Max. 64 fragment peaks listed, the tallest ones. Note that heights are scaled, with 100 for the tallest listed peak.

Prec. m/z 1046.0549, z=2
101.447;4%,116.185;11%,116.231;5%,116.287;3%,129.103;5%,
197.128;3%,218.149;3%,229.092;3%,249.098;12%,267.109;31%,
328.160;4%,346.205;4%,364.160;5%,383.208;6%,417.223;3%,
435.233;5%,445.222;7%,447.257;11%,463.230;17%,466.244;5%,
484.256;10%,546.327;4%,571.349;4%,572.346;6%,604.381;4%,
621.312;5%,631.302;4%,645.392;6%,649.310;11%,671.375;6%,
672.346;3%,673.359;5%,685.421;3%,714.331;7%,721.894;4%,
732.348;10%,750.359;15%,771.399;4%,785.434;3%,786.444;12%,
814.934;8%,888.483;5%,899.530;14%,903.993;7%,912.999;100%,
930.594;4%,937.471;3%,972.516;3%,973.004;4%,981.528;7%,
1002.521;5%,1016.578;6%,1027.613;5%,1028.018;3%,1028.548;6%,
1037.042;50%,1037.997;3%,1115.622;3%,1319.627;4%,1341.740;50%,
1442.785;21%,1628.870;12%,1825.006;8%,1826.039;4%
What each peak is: y1-H2O = 129.103, internal PV = 197.128, y2 = 218.149, b2-H2O = 249.098, b2 = 267.109, y3 = 346.205, b3 = 364.160, internal PVW = 383.208, a4 = 435.233, b4-H2O = 445.222, y4 = 447.257, b4 = 463.230, internal PVWT = 484.256, y5 = 546.327, a5 = 621.312, b5-H2O = 631.302, y6 = 645.392, b5 = 649.310, y12++ = 671.375, y13++ = 721.894, b6-H2O = 732.348, b6 = 750.359, y14++ = 814.934, y8 = 888.483, y16-H2O++ = 903.993, y16++ = 912.999, b16++ = 937.471, y17-H2O++ = 972.516, b17++ = 973.004, y17++ = 981.528, y9 = 1016.578, p-H2O++ = 1037.042, y12 = 1341.740, y13 = 1442.785, y14 = 1628.870, y16 = 1825.006
Proposed sequence: EHPVWTPEVKQDVVTQAK (confidence 99%)
Precursor mass error: +7.5 ppm; Share of listed intensity explained: 77%; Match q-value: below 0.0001; Source protein: Archaeal glutamate synthase [NADPH] (gltB, Q6M137); Measured neutral mass: 2090.095 Da; Order taken from the database: P7-V9, Q11-D12

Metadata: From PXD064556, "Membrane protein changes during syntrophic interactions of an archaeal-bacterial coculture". The study's record names Nitratidesulfovibrio vulgaris str. Hildenborough and Methanococcus maripaludis S2. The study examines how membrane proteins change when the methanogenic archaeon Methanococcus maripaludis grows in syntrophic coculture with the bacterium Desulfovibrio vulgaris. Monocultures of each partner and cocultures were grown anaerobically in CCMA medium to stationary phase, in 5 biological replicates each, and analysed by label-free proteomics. Sample conditions: treatment: monoculture; material: whole cells; medium: CCMA medium, anaerobic, 37 °C; time: stationary phase. Digestion: trypsin. Peptides were fragmented with HCD and the spectra were recorded on Orbitrap Exploris 480.